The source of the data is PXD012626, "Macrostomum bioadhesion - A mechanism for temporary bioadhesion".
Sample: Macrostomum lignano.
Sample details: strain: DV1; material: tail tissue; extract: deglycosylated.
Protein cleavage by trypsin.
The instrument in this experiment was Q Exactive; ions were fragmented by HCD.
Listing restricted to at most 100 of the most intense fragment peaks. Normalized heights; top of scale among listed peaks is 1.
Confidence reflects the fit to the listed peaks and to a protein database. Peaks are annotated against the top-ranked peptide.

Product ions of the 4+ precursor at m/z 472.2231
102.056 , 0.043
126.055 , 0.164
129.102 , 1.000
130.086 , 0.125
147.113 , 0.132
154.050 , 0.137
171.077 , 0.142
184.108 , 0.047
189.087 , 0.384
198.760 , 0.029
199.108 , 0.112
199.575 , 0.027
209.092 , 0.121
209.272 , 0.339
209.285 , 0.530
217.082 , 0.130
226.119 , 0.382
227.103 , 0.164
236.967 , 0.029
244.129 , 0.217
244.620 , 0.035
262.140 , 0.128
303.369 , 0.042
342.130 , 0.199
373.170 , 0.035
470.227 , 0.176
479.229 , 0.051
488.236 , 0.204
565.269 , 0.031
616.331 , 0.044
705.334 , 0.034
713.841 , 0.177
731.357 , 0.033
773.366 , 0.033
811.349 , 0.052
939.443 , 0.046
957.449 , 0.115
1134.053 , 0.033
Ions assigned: 102.056 -> imm. E, 129.102 -> y1-H2O, 130.086 -> y1-NH3, 147.113 -> y1, 189.087 -> a2, 217.082 -> b2, 244.129 -> y2-H2O, 244.620 -> y4^2+, 262.140 -> y2, 342.130 -> int. PED, 373.170 -> y3-H2O, 470.227 -> y4-H2O, 479.229 -> y8^2+, 488.236 -> y4, 616.331 -> y5, 705.334 -> y12-NH3^2+, 713.841 -> y12^2+, 731.357 -> y6, 939.443 -> y8-H2O, 957.449 -> y8
Leading candidate: SEDKPEDKPEDKPEDK
ID confidence: 65%
Could also be: PEDKSEDKPEDKPEDK (25%); PEDKPEDKSEDKPEDK (5%)
The fragments do not clearly separate these candidates.
Neutral mass: 1884.863 Da